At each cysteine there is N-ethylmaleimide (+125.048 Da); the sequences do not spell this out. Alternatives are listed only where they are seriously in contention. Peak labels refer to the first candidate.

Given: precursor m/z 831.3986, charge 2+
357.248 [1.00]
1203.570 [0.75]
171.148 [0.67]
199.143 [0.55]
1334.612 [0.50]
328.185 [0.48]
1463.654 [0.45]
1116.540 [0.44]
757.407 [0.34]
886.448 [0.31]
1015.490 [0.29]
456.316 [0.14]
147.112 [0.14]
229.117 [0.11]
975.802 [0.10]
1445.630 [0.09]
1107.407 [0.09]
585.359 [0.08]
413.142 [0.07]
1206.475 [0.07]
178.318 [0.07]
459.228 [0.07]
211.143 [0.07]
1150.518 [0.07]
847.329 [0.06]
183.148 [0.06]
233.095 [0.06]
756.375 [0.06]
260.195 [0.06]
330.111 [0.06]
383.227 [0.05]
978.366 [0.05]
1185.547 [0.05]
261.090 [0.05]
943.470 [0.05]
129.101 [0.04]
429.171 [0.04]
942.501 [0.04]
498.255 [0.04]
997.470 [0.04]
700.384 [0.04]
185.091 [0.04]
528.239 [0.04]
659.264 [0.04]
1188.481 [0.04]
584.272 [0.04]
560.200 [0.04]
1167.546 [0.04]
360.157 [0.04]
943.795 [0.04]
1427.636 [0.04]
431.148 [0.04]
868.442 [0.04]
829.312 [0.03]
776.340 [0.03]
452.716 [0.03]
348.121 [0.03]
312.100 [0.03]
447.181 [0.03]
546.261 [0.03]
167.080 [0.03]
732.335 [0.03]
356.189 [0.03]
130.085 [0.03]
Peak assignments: y1 = 147.112, y2 = 260.195, y3 = 357.248, y4 = 456.316, y5 = 585.359, y6 = 700.384, y7 = 757.407, y8 = 886.448, y9 = 1015.490, y10 = 1116.540, y11 = 1203.570, y12 = 1334.612, y13 = 1463.654, y13^2 = 732.335, b2 = 199.143, b3 = 328.185, b4 = 459.228, b5 = 546.261, b7 = 776.340, b11 = 1206.475, y1-H2O = 129.101, y1-NH3 = 130.085, y8-H2O = 868.442, y9-H2O = 997.470, y13-H2O = 1445.630, a2 = 171.148, int(PL-CO) = 183.148, int(PL) = 211.143, int(VE) = 229.117, int(EM-CO) = 233.095, int(EM) = 261.090, int(EMS-H2O) = 330.111, int(EMS) = 348.121, int(VEM) = 360.157
Best candidate: VVEMSTEEGDEVPLK
Assignment confidence: 99%
Next best: none
Mods: none | Molecular formula: C70H116N16O28S | Calculated mass: 1660.7866 Da | Precursor error: -2.4 ppm | Backbone bonds with an ion: 13 of 14 | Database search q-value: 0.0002 | Source protein: ER membrane protein complex subunit 2 (FGENESH: predicted gene_12.76, A0A0K3CNK8) | Position in protein: 243-257 | Species: Rhodotorula toruloides | Stretches of unproven order: none

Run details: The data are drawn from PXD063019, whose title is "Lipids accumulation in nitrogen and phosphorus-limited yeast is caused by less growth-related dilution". Organisms in this study: Yarrowia lipolytica and Rhodotorula toruloides. Sample details: strain: IFO0880; material: cells; method: label-free data-dependent acquisition, Orbitrap Fusion Lumos. Digest: trypsin. Fragmentation | HCD.